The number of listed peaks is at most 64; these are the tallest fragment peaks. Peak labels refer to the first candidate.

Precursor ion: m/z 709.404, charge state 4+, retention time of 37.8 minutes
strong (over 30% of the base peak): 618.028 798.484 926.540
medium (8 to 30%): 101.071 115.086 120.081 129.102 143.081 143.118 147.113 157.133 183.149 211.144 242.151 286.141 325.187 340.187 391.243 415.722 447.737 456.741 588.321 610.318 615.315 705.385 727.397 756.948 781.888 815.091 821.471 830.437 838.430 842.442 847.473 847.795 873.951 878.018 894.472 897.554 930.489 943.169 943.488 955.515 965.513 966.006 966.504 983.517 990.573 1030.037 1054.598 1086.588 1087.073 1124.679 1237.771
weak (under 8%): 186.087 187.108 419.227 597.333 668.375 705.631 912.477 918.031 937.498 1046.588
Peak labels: 926.540 y16++, 798.484 y7, 618.028 y16+++, 821.471 y14++, 447.737 b9-H2O++, 101.071 immonium Q, 129.102 y1-H2O, 340.187 internal PLE, 120.081 immonium F, 756.948 y13++, 990.573 y18++, 183.149 internal PL-CO, 897.554 y8, 727.397 b7, 211.144 internal PL, 838.430 b8-NH3, 1124.679 y10, 878.018 y15++, 894.472 b9-H2O, 983.517 b10, 615.315 internal PLEFQ, 456.741 b9++, 955.515 a10, 965.513 b10-H2O, 588.321 b12-H2O++, 1054.598 y19++, 1237.771 y11, 242.151 internal QL, 325.187 internal PVQ, 610.318 b6-H2O, 147.113 y1, 918.031 y16-NH3++, 912.477 b9, 419.227 b8-H2O++, 187.108 internal SV, 186.087 internal QG, 597.333 b12++
Ranking:
1) ESVKSPVQGAPLEFQLNLVPVRDALK (0.90)
Modified residues: none | Elemental formula: C128H212N34O38 | Calculated monoisotopic mass: 2833.5702 Da | Bonds covered: 12 of 25 | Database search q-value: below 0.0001 | Source protein: Uncharacterized protein (Amuc_0513, B2UNY1) | Position in protein: 659-684 | Order not shown by the fragments: E1-V7, F14-Q15, N17-L18, P20-L25

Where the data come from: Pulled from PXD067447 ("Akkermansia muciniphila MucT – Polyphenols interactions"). Sampled organism(s): Akkermansia muciniphila ATCC BAA-835. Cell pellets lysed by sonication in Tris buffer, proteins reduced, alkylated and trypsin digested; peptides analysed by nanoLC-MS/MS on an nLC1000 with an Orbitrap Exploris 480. Recorded for this sample: strain: MucT (ATCC BAA-835); material: cells; medium: basal medium; treatment: vehicle control; time: 21 h. The digesting enzyme was trypsin. Acquisition: HCD on Orbitrap Exploris 480.